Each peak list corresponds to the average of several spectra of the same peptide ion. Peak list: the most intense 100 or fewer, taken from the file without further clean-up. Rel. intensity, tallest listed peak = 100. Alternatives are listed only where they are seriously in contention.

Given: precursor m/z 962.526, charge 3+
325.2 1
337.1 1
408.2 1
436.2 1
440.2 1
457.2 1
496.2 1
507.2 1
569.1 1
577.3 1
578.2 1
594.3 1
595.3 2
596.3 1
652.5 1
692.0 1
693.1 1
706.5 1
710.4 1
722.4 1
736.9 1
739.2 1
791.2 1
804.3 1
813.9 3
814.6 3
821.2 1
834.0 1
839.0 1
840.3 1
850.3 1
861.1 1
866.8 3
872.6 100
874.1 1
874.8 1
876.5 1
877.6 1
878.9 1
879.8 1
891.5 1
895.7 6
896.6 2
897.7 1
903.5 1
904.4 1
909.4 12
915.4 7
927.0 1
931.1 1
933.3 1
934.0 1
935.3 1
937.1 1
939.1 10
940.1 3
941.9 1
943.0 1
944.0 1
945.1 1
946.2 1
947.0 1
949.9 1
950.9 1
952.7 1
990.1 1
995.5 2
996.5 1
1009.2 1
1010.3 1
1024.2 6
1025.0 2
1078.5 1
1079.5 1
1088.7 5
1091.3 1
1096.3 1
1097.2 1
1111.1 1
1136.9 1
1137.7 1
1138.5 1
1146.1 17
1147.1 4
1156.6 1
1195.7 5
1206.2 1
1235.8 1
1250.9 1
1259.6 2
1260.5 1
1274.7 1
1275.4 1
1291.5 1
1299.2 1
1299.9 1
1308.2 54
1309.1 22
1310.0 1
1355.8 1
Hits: {"AAQPQVDEGLSYPLLQQLLVQHPGKR": "90%"}
Formula: C129H209N37O38 | Bond coverage: 7 of 25 | Species: Escherichia coli
Peak identities:
* 813.9 = y14++
* 895.7 = y15++
* 1088.7 = y19++
* 1146.1 = y20++
* 1195.7 = y21++
* 1308.2 = y23++
* 872.6 = y23+++
* 915.4 = y24+++
* 909.4 = y24-H2O+++
* 939.1 = y16++ or y25+++

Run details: Species sampled: Escherichia coli. Fragmented using CID. Fragment tolerance: 0.5 m/z.